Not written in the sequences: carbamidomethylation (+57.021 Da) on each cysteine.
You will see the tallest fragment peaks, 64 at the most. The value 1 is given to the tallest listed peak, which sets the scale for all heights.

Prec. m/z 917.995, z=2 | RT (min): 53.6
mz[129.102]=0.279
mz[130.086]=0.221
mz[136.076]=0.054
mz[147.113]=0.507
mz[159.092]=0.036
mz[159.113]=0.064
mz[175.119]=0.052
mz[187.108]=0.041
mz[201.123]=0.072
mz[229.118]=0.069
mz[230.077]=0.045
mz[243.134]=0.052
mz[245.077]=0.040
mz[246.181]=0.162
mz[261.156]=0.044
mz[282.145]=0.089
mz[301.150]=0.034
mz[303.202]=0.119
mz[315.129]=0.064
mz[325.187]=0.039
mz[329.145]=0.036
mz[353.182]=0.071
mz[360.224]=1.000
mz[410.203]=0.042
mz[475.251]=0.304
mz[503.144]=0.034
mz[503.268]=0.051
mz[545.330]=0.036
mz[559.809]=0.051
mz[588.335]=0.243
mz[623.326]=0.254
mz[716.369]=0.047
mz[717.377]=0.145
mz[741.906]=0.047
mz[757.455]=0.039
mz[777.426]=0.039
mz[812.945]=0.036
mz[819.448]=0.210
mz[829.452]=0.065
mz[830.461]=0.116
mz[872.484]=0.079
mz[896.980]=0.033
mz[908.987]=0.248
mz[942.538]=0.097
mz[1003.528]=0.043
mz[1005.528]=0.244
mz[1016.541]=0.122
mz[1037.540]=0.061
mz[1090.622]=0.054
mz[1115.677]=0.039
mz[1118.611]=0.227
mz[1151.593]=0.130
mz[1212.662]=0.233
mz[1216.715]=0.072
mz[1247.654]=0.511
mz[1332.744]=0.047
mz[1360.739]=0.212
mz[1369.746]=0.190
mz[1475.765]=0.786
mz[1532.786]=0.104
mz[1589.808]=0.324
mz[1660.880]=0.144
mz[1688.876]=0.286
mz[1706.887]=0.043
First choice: [Gln->pyro-Glu]-QVAAGGRPVWLEIDGGVK
Confidence: confident, 99%
Mods: cyclisation to pyroglutamate on the N-terminus; Formula: C83H131N23O24; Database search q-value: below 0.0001; Protein match: Ribulose-phosphate 3-epimerase 2 (rpe2, Q04539); Precursor neutral mass: 1833.975 Da
Assigned peaks: 147.113 y1; 246.181 y2; 303.202 y3; 360.224 y4; 475.251 y5; 588.335 y6; 717.377 y7; 830.461 y8; 1016.541 y9; 1212.662 y11; 741.906 y14++; 777.426 y15++; 812.945 y16++; 282.145 b3; 353.182 b4; 410.203 b5; 623.326 b7; 819.448 b9; 1005.528 b10; 503.268 b10++; 1118.611 b11; 559.809 b11++; 1247.654 b12; 1360.739 b13; 1475.765 b14; 1532.786 b15; 1589.808 b16; 1688.876 b17; 129.102 y1-H2O; 130.086 y1-NH3; 325.187 a4; 1090.622 a11; 1332.744 a13; 1660.880 a17; 908.987 p-H2O++; 201.123 internal-ID-CO; 229.118 internal-ID; 230.077 internal-DGG; 243.134 internal-LE; 329.145 internal-DGGV; 159.092 Imm-W

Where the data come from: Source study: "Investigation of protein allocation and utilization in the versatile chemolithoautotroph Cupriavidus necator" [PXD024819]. Sample origin: Cupriavidus necator H16. Sample conditions: strain: H16 (DSM 428); genome: GCA_000009285.2; material: whole cells; setting: chemostat steady state; medium: minimal medium, ammonium limitation (fructose carbon source); dilution rate: 0.25 per hour. Proteins were subjected to digestion with trypsin. Recorded with HCD fragmentation (instrument: Q Exactive HF).